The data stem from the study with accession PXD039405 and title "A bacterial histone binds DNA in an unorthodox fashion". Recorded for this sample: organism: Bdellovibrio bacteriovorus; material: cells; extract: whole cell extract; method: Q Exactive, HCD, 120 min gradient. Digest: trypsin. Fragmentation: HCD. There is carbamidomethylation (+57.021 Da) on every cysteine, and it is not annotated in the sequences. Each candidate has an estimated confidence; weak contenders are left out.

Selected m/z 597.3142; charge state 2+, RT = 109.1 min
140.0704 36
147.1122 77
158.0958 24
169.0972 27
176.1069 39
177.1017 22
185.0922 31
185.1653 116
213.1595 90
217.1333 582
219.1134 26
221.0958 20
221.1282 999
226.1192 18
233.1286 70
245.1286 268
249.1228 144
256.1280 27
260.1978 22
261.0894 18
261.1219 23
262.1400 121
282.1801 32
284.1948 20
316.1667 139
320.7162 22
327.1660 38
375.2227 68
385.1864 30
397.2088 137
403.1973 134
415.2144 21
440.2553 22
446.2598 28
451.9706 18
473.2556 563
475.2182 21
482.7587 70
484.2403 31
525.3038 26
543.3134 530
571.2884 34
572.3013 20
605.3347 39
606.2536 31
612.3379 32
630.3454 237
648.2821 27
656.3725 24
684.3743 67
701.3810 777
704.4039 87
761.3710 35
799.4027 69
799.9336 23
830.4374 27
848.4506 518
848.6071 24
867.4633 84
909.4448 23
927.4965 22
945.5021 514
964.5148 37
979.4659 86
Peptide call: TFPFASPALDK [0.99]
Modifications: none | Formula: C57H84N12O16 | Theoretical neutral mass: 1192.6128 Da | Precursor mass error: +0.9 ppm | Explained intensity: 81% | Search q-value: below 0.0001 | From protein: Large ribosomal subunit protein bL19 (rplS, Q6ML99) | Organism: Bdellovibrio bacteriovorus | Measured neutral mass: 1192.614 Da | Residues the ladder does not order: T1-F2
Peak assignments:
ion	m/z
y1	147.1122
int(PA)	169.0972
int(SP)	185.0922
int(FP-28)	217.1333
int(FA)	219.1134
a2	221.1282
int(FP)	245.1286
b2	249.1228
int(ASP)	256.1280
y2	262.1400
int(PAL)	282.1801
int(PFA)	316.1667
int(ASPA)	327.1660
y3	375.2227
int(PALD)	397.2088
int(PFAS)	403.1973
y4	446.2598
y9^2	473.2556
y5-18	525.3038
y5	543.3134
int(PFASPA)	571.2884
y6-18	612.3379
y6	630.3454
y7	701.3810
y8-18	830.4374
y8	848.4506
y9-18	927.4965
y9	945.5021